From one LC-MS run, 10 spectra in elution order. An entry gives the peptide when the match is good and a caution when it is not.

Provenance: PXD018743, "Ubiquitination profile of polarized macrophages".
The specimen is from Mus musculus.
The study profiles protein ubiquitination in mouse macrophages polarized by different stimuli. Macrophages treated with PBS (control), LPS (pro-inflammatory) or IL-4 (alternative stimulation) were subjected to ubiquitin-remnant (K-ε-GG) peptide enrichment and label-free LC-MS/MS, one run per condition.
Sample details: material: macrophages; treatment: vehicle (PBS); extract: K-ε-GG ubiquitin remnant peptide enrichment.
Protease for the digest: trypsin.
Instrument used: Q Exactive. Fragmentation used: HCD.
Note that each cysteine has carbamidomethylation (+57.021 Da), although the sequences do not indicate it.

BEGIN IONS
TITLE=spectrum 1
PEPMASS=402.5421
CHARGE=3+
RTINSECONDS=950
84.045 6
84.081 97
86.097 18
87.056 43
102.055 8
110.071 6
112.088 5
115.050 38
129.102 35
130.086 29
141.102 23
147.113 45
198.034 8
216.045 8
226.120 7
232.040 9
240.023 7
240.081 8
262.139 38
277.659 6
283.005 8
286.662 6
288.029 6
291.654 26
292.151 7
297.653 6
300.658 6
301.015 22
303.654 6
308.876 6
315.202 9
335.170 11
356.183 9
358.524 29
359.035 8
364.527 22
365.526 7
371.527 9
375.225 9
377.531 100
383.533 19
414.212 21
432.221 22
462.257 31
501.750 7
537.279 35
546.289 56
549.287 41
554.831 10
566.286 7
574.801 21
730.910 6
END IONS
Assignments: no ion series assigned
Top candidate: none found

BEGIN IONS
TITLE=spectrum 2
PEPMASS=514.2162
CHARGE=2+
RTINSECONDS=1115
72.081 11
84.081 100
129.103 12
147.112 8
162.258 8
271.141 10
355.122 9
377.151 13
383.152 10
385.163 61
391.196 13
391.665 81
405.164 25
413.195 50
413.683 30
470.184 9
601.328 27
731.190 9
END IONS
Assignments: no ion series assigned
Top candidate: no peptide assigned

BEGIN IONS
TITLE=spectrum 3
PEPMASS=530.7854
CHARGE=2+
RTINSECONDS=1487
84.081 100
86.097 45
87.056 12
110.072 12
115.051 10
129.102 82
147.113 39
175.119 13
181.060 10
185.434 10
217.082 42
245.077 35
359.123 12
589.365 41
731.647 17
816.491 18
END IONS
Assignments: 84.081 imm(K-NH3) | 129.102 y1-H2O | 86.097 imm(L/I) | 217.082 a2 | 589.365 y4 | 147.113 y1 | 245.077 b2 | 816.491 y6 | 87.056 imm(N) | 359.123 b3
Top candidate: DENLTK[+114.0429]VK
Reliability: high, 85%
Modifications: a diglycine remnant of ubiquitin on K6
Explained intensity: 85%

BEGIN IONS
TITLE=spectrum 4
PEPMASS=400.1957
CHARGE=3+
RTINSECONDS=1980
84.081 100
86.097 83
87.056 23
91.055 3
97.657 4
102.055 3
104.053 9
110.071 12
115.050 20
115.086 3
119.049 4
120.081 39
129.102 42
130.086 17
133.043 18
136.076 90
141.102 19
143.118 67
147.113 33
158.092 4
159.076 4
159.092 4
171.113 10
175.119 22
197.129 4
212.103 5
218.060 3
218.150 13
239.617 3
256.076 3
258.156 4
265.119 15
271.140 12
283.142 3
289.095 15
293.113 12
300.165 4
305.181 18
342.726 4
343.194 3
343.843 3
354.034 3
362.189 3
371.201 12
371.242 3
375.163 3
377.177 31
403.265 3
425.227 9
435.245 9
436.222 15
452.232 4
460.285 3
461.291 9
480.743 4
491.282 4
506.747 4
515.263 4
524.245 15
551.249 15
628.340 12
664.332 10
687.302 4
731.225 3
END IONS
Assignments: 84.081 imm(K-NH3) | 136.076 imm(Y) | 86.097 imm(L/I) | 129.102 y1-H2O | 147.113 y1 | 305.181 y3 | 130.086 y1-NH3 | 551.249 y5 | 265.119 a2 | 436.222 y4 | 218.150 y2 | 293.113 b2 | 664.332 y6 | 104.053 imm(M) | 102.055 imm(E)
Top candidate: YEK[+114.0429]LDMSAK
Reliability: high, 95%
Modifications: a diglycine remnant of ubiquitin on K3
Explained intensity: 51%

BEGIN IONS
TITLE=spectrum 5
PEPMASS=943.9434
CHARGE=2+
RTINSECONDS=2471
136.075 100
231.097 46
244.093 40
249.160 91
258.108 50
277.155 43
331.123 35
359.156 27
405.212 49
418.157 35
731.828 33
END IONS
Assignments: 136.075 imm(Y) | 249.160 a2 | 258.108 internal QE | 405.212 b3 | 231.097 y2 | 277.155 b2 | 244.093 internal QD | 418.157 internal SSQD | 331.123 internal SQD | 359.156 y3
Top candidate: YLQETYSK[+114.0429]QVSSQDP
Reliability: moderate, 65%

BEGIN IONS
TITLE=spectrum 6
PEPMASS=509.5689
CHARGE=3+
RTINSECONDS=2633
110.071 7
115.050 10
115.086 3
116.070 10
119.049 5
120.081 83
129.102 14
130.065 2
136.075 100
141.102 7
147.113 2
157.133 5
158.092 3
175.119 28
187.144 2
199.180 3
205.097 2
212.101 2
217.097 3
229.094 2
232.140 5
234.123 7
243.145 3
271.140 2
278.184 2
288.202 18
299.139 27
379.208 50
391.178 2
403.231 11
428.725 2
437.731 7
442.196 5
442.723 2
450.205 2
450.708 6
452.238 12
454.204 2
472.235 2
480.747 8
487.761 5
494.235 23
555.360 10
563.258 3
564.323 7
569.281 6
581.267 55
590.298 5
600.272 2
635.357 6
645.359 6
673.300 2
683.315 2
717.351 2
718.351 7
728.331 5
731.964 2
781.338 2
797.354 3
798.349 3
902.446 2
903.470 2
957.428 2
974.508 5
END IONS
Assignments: no ion series assigned
Top candidate: no peptide assigned

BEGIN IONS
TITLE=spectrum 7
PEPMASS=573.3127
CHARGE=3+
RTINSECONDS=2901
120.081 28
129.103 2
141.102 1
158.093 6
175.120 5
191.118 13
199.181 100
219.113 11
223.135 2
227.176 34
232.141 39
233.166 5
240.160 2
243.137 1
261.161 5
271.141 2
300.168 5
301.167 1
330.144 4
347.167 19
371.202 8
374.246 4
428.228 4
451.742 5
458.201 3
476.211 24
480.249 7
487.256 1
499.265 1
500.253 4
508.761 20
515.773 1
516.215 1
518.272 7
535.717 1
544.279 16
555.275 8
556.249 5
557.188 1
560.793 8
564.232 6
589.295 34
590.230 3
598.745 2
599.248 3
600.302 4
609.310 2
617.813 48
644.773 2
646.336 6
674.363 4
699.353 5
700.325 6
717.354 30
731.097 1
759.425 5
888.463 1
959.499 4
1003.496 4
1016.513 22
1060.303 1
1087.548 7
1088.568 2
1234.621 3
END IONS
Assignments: no ion series assigned
Top candidate: unassigned

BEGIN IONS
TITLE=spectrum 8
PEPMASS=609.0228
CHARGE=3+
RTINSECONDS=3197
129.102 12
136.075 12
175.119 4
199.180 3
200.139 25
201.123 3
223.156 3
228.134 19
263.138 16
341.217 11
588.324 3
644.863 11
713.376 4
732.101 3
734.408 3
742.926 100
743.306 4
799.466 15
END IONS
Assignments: 742.926 y14^2+ | 200.139 a2 | 228.134 b2 | 799.466 y15^2+ | 644.863 y12^2+ | 341.217 b3 | 175.119 y1 | 734.408 y14-NH3^2+ | 588.324 y11^2+
Top candidate: NLLPVLAQHVAGPSRPR
Reliability: high, 90%
Modifications: none
Explained intensity: 76%

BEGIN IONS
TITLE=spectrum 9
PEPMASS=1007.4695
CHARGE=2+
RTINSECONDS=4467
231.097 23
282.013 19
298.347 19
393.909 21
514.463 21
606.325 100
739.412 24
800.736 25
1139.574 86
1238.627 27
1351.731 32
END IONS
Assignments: 606.325 y5 | 1139.574 y10 | 1351.731 y12 | 1238.627 y11
Top candidate: GADCCVLVFDVTAPNTFK
Reliability: low, 60%

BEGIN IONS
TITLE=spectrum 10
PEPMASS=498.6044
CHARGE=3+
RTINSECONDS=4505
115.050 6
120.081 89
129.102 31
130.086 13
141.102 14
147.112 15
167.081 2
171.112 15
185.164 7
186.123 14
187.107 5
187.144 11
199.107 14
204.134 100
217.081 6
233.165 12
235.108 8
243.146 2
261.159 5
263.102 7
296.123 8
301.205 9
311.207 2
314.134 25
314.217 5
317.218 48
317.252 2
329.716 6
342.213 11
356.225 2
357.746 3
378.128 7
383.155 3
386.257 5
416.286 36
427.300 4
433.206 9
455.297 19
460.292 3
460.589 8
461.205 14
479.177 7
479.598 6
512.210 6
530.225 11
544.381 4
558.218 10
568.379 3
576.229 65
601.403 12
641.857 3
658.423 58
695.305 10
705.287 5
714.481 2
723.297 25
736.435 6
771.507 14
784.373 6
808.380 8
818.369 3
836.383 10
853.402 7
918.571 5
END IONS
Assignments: no ion series assigned
Top candidate: unassigned